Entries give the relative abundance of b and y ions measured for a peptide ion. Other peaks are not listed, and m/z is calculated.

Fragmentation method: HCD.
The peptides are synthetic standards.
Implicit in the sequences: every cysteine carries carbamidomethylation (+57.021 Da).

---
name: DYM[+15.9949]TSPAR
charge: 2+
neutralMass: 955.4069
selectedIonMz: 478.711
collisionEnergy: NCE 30
moz: [175.119,279.098,339.666,343.209,426.133,430.241,531.289,678.324]
intensity: [14.99,14.15,14.76,26.15,14.61,34.86,100.00,50.54]
ann: ["y1","b2","y6^2","y3","b3","y4","y5","y6"]

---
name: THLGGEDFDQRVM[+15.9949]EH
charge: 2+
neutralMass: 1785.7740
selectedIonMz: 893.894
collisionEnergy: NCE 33
moz: [156.077,239.114,285.119,352.198,409.219,432.155,466.241,531.223,595.283,678.321,687.324,689.788,710.310,718.299,751.838,774.841,815.383,816.360,843.370,857.379,930.410,972.406,1077.478,1100.464,1192.505,1256.565,1321.548,1355.634,1378.569,1435.591,1548.675,1631.712]
intensity: [22.13,100.00,2.35,43.36,4.63,2.52,2.22,1.32,3.73,2.61,1.37,0.74,4.76,1.87,1.93,11.41,14.50,6.21,6.46,1.57,2.05,6.61,5.05,0.79,2.82,1.25,1.09,1.49,2.88,15.16,9.33,0.62]
ann: ["y1","b2","y2","b3","b4","y3","b5","y4","b6","b12^2","y5","y11^2","b7","y12^2","b13^2","y13^2","y6","b14^2","y14^2","b8","y7","b9","y8","b10","y9","b11","y10","b12","y11","y12","y13","b14"]

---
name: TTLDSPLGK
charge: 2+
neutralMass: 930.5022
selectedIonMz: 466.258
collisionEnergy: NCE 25
moz: [147.113,203.103,204.134,316.187,317.218,365.211,414.271,415.735,431.214,501.303,518.246,616.330,728.383,729.414,830.462]
intensity: [1.05,44.36,5.03,0.75,0.73,6.62,7.00,6.65,2.20,14.87,0.34,40.65,0.27,100.00,10.05]
ann: ["y1","b2","y2","b3","y3","y7^2","y4","y8^2","b4","y5","b5","y6","b7","y7","y8"]

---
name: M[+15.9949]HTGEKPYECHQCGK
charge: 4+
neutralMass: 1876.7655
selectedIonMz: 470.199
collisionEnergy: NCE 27
moz: [147.113,246.615,285.102,364.165,386.149,393.495,395.160,492.223,498.215,505.543,531.898,541.213,545.237,572.213,577.584,577.894,589.740,789.313,918.356]
intensity: [8.39,6.49,16.26,10.31,7.04,46.41,17.38,15.70,6.78,7.29,51.61,17.85,6.49,18.10,18.70,7.95,100.00,5.41,8.26]
ann: ["y1","y4^2","b2","y3","b3","y9^3","y6^2","y4","y12^3","b12^3","y13^3","y8^2","b9^2","b5","y14^3","b14^3","y9^2","y6","y7"]

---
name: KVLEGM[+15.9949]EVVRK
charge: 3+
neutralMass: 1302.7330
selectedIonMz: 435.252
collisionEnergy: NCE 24
moz: [201.645,228.171,251.179,264.163,303.214,315.700,337.681,341.255,389.218,402.202,402.282,417.729,451.736,470.297,482.250,501.351,527.319,538.792,579.321,588.326,630.393,674.354,777.429,803.397,834.450,902.465,963.493]
intensity: [1.01,5.47,10.83,0.72,6.27,3.07,6.08,4.10,5.15,2.84,35.21,20.85,0.61,4.93,17.14,18.03,14.29,100.00,6.94,78.27,18.32,4.58,0.78,9.19,4.20,0.65,3.03]
ann: ["y3^2","b2","y4^2","b5^2","y2","y5^2","b6^2","b3","y6^2","b7^2","y3","y7^2","b8^2","b4","y8^2","y4","b5","y9^2","b10^2","y10^2","y5","b6","y6","b7","y7","b8","y8"]

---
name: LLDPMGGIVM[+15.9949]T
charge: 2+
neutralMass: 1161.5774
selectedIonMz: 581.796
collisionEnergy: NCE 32
moz: [120.066,227.175,267.101,342.202,366.169,684.339,797.423,896.491]
intensity: [64.94,100.00,81.15,48.10,31.98,29.44,68.75,37.60]
ann: ["y1","b2","y2","b3","y3","b7","b8","b9"]

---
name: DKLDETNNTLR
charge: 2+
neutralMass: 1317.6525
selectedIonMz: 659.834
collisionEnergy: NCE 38
moz: [175.119,244.129,288.203,357.213,389.251,472.240,503.294,601.283,602.320,617.337,718.384,847.427,962.454,1075.538]
intensity: [24.77,30.27,5.58,22.71,5.29,5.67,9.25,0.86,5.75,13.81,36.13,50.78,100.00,73.93]
ann: ["y1","b2","y2","b3","y3","b4","y4","b5","y10^2","y5","y6","y7","y8","y9"]

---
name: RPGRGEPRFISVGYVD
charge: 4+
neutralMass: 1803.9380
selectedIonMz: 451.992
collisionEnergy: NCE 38
moz: [134.045,233.113,234.146,254.161,302.839,327.178,418.567,451.590,453.754,470.597,524.951,583.831,627.347,653.348,676.881,705.392,786.923]
intensity: [85.60,10.79,4.46,3.66,6.23,11.91,29.66,14.81,5.76,100.00,13.60,5.42,16.70,9.53,5.10,95.41,7.45]
ann: ["y1","y2","b4^2","b2","b8^3","b6^2","b11^3","b12^3","b8^2","b13^3","b14^3","b10^2","b11^2","b6","b12^2","b13^2","b14^2"]

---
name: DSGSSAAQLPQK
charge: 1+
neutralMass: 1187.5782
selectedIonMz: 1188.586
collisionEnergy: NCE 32
moz: [147.113,275.171,347.120,372.224,434.152,485.308,505.189,576.226,613.367,684.404,704.285,755.441,817.369,842.473,986.527,1073.559]
intensity: [1.60,6.23,4.12,100.00,2.52,32.35,16.48,29.37,9.00,9.91,26.51,4.05,27.66,2.91,2.57,5.07]
ann: ["y1","y2","b4","y3","b5","y4","b6","b7","y5","y6","b8","y7","b9","y8","y10","y11"]